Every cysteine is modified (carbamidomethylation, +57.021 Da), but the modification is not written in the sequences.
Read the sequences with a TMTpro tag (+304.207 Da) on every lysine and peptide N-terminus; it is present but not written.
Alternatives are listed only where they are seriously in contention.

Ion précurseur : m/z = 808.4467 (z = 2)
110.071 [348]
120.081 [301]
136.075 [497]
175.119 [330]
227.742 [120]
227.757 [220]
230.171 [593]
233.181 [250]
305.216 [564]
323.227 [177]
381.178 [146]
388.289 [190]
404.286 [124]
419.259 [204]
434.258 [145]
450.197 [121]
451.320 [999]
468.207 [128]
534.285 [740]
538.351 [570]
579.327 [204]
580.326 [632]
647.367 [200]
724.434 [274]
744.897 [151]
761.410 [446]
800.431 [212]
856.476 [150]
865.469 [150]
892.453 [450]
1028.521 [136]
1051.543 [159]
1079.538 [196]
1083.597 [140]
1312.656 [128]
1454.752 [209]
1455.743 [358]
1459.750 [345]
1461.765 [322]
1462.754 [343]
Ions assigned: 451.320: y1, 538.351: y2, 724.434: y3, 419.259: b1, 534.285: b2, 647.367: b3, 761.410: b4, 892.453: b5, 305.216: cleaved tag
Peptide: NDINMWSK (90%)
PTMs: only the fixed ones
Molecular formula: C59[13C]14H116N14[15N]4O20S
Calculated monoisotopic mass: 1614.8685 Da
Matched intensity: 37%
Bonds covered: 7 of 7
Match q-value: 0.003
Species: Homo sapiens

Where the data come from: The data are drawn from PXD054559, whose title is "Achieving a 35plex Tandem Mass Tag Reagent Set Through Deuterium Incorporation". Taxonomy: Homo sapiens. The digesting enzyme was trypsin. Fragmentation | HCD.